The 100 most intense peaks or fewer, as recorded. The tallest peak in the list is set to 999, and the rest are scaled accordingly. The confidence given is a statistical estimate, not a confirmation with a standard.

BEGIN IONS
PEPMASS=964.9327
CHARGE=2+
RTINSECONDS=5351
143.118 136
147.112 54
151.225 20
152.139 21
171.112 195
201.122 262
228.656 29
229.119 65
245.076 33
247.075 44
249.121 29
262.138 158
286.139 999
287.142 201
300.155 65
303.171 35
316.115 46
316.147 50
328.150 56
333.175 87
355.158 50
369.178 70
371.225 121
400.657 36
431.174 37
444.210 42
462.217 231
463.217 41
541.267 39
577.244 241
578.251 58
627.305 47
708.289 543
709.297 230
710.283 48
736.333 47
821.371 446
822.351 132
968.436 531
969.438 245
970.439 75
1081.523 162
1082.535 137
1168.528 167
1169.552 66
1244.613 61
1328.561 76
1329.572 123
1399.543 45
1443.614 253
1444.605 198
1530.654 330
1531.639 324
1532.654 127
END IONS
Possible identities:
1. VADLSDC(+57.02)SLFIMDEADK (0.99)
Modified residues: carbamidomethylation on C7
Molecular formula: C81H129N19O31S2
Calculated mass: 1927.8543 Da
Precursor mass error: -1.8 ppm
Intensity explained: 82%
Backbone bonds with an ion: 14 of 16
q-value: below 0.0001
Species: Saccharomyces cerevisiae
Observed mass: 1927.851 Da
Stretches of unproven order: V1-A2, C7-S8
Ions assigned:
  286.14 b3
  708.29 y6
  968.44 y8
  821.37 y7
  1530.65 y13
  201.12 internal LS
  1443.61 y12
  969.44 y8 isotope
  577.24 y5
  462.22 y4
  709.30 y6 isotope
  287.14 b3 isotope
  1444.61 y12 isotope
  171.11 b2
  1081.52 y9
  262.14 y2
  1082.54 y9 isotope
  143.12 a2
  822.35 y14²⁺
  1329.57 y11 isotope
  333.18 y3
  1328.56 y11
  970.44 y8 2nd isotope
  229.12 internal DL
  300.16 internal ADL
  578.25 y5 isotope
  147.11 y1
  316.15 y3-NH3
  316.12 internal DEA
  247.08 internal MD
  444.21 y4-H2O
  463.22 y4 isotope
  541.27 y9²⁺
  431.17 internal DLSD
  245.08 internal DE

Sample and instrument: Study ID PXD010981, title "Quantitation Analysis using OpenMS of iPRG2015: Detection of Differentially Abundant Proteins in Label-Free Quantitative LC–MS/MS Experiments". Organism of origin: Saccharomyces cerevisiae. Benchmark study testing how statistical analysis affects the detection of differentially abundant proteins in label-free LC-MS/MS. Four samples with a constant yeast tryptic digest background were spiked with six proteins at different known amounts, and each sample was analysed in three acquisitions. This project holds the OpenMS analysis exported to mzTab. Experimental condition: strain: S288c (ATCC 204508); material: tryptic digest of whole cells with spiked-in protein digests; spike-in mixture: sample 1. The protease here was trypsin. These are HCD spectra acquired on Q Exactive.